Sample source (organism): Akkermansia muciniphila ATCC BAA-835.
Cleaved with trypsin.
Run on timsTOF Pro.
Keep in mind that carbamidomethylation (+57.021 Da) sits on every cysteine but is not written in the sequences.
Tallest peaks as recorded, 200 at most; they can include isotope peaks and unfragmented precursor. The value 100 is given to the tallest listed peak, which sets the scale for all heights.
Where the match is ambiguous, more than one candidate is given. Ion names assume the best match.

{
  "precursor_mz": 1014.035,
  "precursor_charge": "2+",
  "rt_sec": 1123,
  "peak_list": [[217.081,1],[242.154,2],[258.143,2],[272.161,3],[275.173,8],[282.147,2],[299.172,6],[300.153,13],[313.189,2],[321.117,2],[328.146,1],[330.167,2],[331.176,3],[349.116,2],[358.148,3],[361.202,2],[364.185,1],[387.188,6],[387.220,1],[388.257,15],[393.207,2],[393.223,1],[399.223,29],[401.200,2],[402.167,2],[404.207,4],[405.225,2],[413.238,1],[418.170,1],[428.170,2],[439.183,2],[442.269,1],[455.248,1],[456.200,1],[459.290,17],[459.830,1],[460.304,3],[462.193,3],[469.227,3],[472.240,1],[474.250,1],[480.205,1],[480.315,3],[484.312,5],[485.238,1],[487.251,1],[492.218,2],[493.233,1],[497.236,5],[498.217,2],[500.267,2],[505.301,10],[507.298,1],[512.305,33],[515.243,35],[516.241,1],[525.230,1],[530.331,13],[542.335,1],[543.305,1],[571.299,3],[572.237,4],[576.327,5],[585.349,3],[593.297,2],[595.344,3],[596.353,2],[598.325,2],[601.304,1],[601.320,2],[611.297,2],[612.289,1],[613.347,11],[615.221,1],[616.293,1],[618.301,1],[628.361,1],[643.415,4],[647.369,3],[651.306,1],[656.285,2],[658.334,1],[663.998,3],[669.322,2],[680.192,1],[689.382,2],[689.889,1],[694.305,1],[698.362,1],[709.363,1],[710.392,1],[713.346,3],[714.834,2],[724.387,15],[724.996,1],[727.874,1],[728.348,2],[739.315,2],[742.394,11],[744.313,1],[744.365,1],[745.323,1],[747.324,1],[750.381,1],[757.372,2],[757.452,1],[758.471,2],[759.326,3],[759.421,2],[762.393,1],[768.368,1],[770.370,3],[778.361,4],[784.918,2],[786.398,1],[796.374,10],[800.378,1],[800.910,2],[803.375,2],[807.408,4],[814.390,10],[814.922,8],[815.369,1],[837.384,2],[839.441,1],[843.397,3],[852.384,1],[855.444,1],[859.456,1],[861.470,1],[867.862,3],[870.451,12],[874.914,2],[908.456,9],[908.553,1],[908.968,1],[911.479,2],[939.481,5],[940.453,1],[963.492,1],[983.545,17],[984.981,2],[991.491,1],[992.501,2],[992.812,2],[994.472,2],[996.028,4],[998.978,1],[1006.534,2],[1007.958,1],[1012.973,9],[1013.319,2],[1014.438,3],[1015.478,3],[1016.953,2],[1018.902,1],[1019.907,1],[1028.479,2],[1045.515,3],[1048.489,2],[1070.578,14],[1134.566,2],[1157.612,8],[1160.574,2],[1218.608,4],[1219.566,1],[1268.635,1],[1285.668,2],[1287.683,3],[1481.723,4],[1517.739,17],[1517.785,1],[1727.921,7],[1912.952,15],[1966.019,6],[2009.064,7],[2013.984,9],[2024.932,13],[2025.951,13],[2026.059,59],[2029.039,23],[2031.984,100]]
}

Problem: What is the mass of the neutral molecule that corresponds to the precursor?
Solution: 2026.055 Da; that is (m/z − 1.00728) times 2.

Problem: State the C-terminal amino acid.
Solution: That is lysine (K).

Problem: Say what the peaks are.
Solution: 275.173 [y2 +QK], 388.257 [y3 +L], 459.290 [y4 +A], 530.331 [y5 +A], 643.415 [y6 +L], 757.452 [y7 +N], 983.545 [y9 +PE], 1070.578 [y10 +S], 1157.612 [y11 +S], 1285.668 [y12 +Q], 814.922 [y15++ +ITE], 1727.921 [y16 +V], 300.153 [b3 +DAL], 399.223 [b4 +V], 512.305 [b5 +I], 613.347 [b6 +T], 742.394 [b7 +E], 870.451 [b8 +Q], 258.143 [y2-NH3], 442.269 [y4-NH3], 1268.635 [y12-NH3], 855.444 [y16-H2O++], 282.147 [b3-H2O], 595.344 [b6-H2O], 724.387 [b7-H2O], 939.481 [b9-H2O], 940.453 [b9-NH3], 272.161 [a3], 484.312 [a5], 299.172 [NLA internal], 472.240 [ITEQ internal], 596.353 [b6-H2O isotope]

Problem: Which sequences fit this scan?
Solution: DALVITEQSSPENLAALQK
How sure: high, 99%

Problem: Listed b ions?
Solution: b3, b4, b5, b6, b7 and b8.

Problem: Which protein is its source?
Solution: Ribosomal L11 methyltransferase (Amuc_1619, B2ULZ5), residues 85 to 103.

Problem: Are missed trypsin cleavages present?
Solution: No, none.